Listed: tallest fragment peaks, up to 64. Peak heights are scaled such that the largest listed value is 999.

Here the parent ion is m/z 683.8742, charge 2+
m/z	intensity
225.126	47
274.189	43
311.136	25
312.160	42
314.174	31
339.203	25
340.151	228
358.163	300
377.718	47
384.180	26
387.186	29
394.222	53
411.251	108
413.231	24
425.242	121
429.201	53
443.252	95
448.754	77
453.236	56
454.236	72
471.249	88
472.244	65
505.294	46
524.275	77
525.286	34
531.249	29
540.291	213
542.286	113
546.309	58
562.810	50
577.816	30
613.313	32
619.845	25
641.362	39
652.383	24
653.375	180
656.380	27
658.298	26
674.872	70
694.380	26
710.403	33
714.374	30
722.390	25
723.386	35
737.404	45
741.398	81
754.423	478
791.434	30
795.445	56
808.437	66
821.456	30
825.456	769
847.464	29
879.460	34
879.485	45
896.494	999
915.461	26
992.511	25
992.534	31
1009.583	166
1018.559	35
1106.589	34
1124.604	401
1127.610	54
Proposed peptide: EIDIAATLEHVR
Confidence: 99%
Runners-up: n/a
Theoretical neutral mass: 1365.7252 Da; Mass error: +6.3 ppm; Share of listed intensity explained: 79%; Source protein: Receptor-type tyrosine-protein phosphatase-like N (PTPRN, Q16849); Residues: 935-946; Organism: Homo sapiens; Order not shown by the fragments: E1-I2, V11-R12
Peaks accounted for:
225.126	47	b(2)-18
274.189	43	y(2)
311.136	25	?
312.160	42	?
314.174	31	?
339.203	25	?
340.151	228	b(3)-18
358.163	300	b(3)
377.718	47	y(6)^2
384.180	26	?
387.186	29	?
394.222	53	y(3)-17
411.251	108	y(3)
413.231	24	y(7)^2
425.242	121	?
429.201	53	?
443.252	95	a(4)
448.754	77	y(8)^2
453.236	56	b(4)-18
454.236	72	?
471.249	88	b(4)
472.244	65	?
505.294	46	y(9)^2
524.275	77	b(5)-18
525.286	34	?
531.249	29	?
540.291	213	y(4)
542.286	113	b(5)
546.309	58	?
562.810	50	y(10)^2
577.816	30	?
613.313	32	b(6)
619.845	25	?
641.362	39	?
652.383	24	?
653.375	180	y(5)
656.380	27	?
658.298	26	?
674.872	70	parent-18^2
694.380	26	?
710.403	33	?
714.374	30	b(7)
722.390	25	?
723.386	35	?
737.404	45	y(6)-17
741.398	81	?
754.423	478	y(6)
791.434	30	?
795.445	56	?
808.437	66	y(7)-17
821.456	30	?
825.456	769	y(7)
847.464	29	?
879.460	34	y(8)-17
879.485	45	?
896.494	999	y(8)
915.461	26	?
992.511	25	?
992.534	31	?
1009.583	166	y(9)
1018.559	35	?
1106.589	34	y(10)-18
1124.604	401	y(10)
1127.610	54	?

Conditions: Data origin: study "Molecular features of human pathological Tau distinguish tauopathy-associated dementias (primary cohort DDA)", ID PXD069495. The sample material stems from Homo sapiens. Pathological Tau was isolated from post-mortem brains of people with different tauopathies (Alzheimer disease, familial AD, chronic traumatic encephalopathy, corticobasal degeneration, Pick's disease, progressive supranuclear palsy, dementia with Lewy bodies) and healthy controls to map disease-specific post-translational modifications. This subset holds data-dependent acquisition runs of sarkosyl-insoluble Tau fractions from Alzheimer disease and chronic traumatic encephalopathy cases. Sample conditions: material: cerebral cortex; clinical group: chronic traumatic encephalopathy; extract: sarkosyl-insoluble fraction. The sample was digested using trypsin. The instrument was timsTOF Pro.